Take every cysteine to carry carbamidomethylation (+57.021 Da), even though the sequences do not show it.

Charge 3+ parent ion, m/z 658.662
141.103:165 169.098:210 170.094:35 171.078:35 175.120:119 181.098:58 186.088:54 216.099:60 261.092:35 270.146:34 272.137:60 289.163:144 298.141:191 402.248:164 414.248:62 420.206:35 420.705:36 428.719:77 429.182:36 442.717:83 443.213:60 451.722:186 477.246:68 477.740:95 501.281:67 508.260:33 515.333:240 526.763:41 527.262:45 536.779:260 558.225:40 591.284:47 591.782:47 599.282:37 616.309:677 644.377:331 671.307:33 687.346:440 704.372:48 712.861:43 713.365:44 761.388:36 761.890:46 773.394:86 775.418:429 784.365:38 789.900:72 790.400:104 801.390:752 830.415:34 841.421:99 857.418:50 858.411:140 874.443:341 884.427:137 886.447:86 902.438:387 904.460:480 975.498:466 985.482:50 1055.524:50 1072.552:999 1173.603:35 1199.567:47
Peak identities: 1072.55 y9, 801.39 b8, 616.31 b6, 904.46 y7, 975.50 y8, 687.35 b7, 775.42 y6, 902.44 b9, 874.44 a9, 644.38 y5, 536.78 y9^2, 515.33 y4, 169.10 int. PA, 298.14 int. PAE, 451.72 b9^2, 141.10 int. PA-CO, 402.25 y3, 289.16 y2, 884.43 b9-H2O, 175.12 y1, 886.45 y7-H2O, 773.39 a8, 442.72 b9-H2O^2, 501.28 b5, 414.25 b4, 443.21 b9-NH3^2, 216.10 int. NT, 272.14 y2-NH3, 186.09 int. AN, 1055.52 y9-NH3, 591.78 b12-NH3^2, 591.28 b12-H2O^2, 1199.57 b12, 527.26 b11-H2O^2 iso1, 526.76 b11-H2O^2, 558.23 int. PAEME, 784.37 b8-NH3, 599.28 b6-NH3, 429.18 int. PAEM, 1173.60 y10, 261.09 int. EM, 270.15 int. TPA, 671.31 int. PAEMEL
Top candidate: RVSASDANTPAEMELLNR 99%
Modified residues: none; Elemental formula: C80H136N26O30S; Monoisotopic mass: 1972.9636 Da; Residues the ladder does not order: R1-A4

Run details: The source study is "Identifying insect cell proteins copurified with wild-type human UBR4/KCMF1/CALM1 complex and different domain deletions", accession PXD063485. Species sampled: Trichoplusia ni. The sample: strain: High Five cells; material: purified recombinant human UBR4/KCMF1/CALM1 complex with copurified insect proteins; extract: HisTrap affinity and size-exclusion purification. The proteins had been digested by trypsin. Acquisition: HCD on Orbitrap Exploris 480.